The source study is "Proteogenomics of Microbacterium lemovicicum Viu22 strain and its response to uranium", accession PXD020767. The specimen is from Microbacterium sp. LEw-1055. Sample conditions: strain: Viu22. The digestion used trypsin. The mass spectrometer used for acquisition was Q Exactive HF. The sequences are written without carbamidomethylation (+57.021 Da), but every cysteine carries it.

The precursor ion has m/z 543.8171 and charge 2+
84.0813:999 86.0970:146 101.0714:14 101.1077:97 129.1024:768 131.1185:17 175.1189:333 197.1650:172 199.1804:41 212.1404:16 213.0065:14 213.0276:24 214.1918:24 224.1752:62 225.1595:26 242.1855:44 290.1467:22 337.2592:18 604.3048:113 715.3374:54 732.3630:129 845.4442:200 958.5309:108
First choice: KLLQSNLDR
Confidence: 99%
Other contenders: none
Modified residues: none; Error: +0.3 ppm; Intensity explained: 69%; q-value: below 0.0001
Matched peaks: 175.1189 (y1) | 290.1467 (y2) | 604.3048 (y5) | 732.3630 (y6) | 845.4442 (y7) | 958.5309 (y8) | 242.1855 (b2) | 715.3374 (y6-NH3) | 224.1752 (b2-H2O) | 225.1595 (b2-NH3) | 337.2592 (b3-H2O) | 101.1077 (a1) | 214.1918 (a2) | 84.0813 (immonium K-NH3) | 86.0970 (immonium L/I) | 101.0714 (immonium Q)